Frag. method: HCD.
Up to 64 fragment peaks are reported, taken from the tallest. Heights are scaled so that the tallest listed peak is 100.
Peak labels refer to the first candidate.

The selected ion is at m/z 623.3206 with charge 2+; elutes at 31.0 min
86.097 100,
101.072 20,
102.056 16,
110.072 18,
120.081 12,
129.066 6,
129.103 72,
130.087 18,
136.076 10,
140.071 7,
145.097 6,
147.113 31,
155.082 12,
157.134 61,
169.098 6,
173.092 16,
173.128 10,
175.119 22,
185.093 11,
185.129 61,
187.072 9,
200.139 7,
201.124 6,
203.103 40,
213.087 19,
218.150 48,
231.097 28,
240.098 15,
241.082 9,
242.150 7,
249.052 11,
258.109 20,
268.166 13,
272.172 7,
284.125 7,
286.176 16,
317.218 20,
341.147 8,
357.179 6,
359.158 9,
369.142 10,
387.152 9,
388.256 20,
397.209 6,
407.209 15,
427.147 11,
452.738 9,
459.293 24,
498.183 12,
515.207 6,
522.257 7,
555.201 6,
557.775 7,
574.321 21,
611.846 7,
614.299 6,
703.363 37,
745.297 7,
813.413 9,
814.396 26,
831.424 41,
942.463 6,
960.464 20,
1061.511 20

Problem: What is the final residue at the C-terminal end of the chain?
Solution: Lysine (K).

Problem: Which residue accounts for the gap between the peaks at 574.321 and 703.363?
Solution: Delta = 129.042; match: glutamate (E) (residue mass 129.043).

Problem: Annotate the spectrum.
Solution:
immonium L/I: 86.097
immonium Q: 101.072
immonium E: 102.056
y1-H2O: 129.103
y1-NH3: 130.087
int. AT-CO: 145.097
y1: 147.113
int. AT-H2O: 155.082
a2: 157.134
int. AT: 173.092
b2: 185.129
int. DA: 187.072
y2-H2O: 200.139
y2-NH3: 201.124
int. TE-CO: 203.103
int. TE-H2O: 213.087
y2: 218.150
int. TE: 231.097
int. EQ-H2O: 240.098
int. AAV: 242.150
int. EQ: 258.109
b3-H2O: 268.166
b3: 286.176
y3: 317.218
int. TEQ-H2O: 341.147
int. DAAV: 357.179
int. TEQ: 359.158
int. EQE-H2O: 369.142
int. EQE: 387.152
y4: 388.256
b4-H2O: 397.209
y8-H2O^2: 407.209
y5: 459.293
y10-H2O^2: 522.257
y11-H2O^2: 557.775
y6: 574.321
y7: 703.363
y8-H2O: 813.413
y8-NH3: 814.396
y8: 831.424
y9: 960.464
y10: 1061.511

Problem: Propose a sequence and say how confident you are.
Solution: LATEQEDAAVAK
Probability: 99%